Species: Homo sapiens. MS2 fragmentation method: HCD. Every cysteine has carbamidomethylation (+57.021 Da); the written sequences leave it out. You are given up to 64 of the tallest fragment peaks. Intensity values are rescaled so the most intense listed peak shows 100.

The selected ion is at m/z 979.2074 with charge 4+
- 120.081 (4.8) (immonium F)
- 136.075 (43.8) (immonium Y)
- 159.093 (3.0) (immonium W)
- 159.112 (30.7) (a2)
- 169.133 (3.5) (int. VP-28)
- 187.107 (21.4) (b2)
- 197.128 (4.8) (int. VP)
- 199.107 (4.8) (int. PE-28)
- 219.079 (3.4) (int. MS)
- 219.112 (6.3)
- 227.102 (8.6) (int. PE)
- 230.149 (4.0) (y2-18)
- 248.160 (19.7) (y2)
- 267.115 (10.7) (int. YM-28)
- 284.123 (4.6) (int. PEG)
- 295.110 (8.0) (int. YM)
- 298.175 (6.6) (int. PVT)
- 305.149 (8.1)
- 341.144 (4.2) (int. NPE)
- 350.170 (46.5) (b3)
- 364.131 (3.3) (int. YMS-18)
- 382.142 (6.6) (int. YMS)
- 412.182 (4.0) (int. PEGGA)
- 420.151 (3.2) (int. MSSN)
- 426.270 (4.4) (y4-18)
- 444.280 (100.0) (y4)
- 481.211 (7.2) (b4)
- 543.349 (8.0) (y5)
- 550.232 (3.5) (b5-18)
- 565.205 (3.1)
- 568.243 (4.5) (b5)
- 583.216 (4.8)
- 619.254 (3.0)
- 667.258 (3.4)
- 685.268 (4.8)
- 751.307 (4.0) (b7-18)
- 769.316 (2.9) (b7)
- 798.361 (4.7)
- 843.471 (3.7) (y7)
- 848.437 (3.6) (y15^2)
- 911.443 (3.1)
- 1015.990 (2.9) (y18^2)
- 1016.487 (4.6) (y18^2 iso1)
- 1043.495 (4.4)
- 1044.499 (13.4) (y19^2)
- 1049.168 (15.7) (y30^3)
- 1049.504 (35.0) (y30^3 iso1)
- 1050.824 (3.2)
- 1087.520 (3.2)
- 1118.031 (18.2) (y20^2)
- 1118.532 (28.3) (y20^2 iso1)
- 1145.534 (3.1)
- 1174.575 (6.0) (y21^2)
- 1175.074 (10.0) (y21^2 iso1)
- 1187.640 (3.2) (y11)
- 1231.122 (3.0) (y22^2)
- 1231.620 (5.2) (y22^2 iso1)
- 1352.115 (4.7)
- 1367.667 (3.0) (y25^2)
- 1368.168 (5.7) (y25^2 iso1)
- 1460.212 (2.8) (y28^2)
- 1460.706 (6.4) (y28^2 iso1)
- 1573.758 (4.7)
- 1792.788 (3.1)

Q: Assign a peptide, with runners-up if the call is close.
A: SVYMSSNPEGGAGSELIFGGYDHSHFSGSLNWVPVTK
ID confidence: high
Alternative assignments: n/a

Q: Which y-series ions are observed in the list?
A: y2, y4, y5, y7, y11, y15, y18, y19, y20, y21, y22, y25, y28 and y30.

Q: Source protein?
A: Cathepsin E (CTSE, P14091), residues 216 to 252.

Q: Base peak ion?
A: The ion at m/z 444.280 is y4, corresponding to the last 4 residues (PVTK), charge 1+.